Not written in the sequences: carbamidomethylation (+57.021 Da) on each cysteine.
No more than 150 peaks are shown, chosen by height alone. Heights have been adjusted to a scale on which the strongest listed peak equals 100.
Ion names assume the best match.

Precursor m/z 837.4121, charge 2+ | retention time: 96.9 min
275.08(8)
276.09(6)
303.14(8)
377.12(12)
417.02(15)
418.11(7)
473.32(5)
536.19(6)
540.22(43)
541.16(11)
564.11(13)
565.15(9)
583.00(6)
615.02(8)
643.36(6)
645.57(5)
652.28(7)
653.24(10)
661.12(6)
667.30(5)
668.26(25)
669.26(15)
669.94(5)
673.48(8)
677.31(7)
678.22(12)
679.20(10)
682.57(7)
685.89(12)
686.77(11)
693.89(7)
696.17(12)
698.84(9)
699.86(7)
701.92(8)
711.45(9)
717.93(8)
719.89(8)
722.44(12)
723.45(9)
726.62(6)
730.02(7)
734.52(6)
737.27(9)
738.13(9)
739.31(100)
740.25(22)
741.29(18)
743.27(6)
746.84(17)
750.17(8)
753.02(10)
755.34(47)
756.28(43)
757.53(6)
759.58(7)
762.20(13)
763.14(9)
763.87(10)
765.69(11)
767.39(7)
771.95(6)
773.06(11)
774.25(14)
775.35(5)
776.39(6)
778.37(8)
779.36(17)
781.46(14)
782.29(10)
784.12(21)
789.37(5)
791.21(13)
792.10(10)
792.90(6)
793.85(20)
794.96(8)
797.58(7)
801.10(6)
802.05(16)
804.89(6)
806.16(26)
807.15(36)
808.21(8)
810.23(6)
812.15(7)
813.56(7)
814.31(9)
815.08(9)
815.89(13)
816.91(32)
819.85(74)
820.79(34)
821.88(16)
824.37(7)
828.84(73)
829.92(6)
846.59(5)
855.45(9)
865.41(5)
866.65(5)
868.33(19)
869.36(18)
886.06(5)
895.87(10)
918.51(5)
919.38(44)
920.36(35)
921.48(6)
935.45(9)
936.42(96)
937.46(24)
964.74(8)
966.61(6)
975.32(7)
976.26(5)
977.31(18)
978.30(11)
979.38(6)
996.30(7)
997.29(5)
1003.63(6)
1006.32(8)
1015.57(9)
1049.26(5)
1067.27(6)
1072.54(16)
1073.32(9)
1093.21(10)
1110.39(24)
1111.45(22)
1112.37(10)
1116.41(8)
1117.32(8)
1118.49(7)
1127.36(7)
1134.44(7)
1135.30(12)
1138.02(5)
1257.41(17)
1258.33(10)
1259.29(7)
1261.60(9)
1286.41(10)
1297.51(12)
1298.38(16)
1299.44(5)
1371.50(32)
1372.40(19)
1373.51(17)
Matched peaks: 755.34 -> y6 | 919.38 -> b7 | 540.22 -> y4 | 1371.50 -> y11 | 806.16 -> b6 | 668.26 -> y5 | 1110.39 -> y9 | 1372.40 -> y11 13C | 868.33 -> y7 | 1257.41 -> y10 | 417.02 -> b3 | 564.11 -> b4 | 678.22 -> b5 | 1297.51 -> b10 | 377.12 -> y3 | 541.16 -> y4 13C | 1258.33 -> y10 13C | 737.27 -> y6-H2O | 303.14 -> b2 | 1006.32 -> b8 | 1116.41 -> b9-H2O | 275.08 -> a2 | 996.30 -> y8 | 1134.44 -> b9 | 661.12 -> b5-NH3 | 536.19 -> a4 | 789.37 -> b6-NH3 | 997.29 -> y8 13C
Matches:
* (+26.02)-YLNFNQLSQYTEK | probable, 90%
PTMs: an acetaldehyde adduct on the N-terminus; Error: -0.0 ppm; Bond coverage: 9 of 12; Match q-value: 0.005; Organism: Escherichia coli; Neutral mass: 1672.810 Da

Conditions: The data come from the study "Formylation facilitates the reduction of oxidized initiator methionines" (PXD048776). The sample is from Escherichia coli. Recorded for this sample: method: C18 nanoLC, Orbitrap Fusion Lumos, positive mode, DDA CID. The peptides come from proteins digested with trypsin. Note that fragmentation was by CID. Low-resolution MS/MS; allow 0.5 m/z on fragment masses.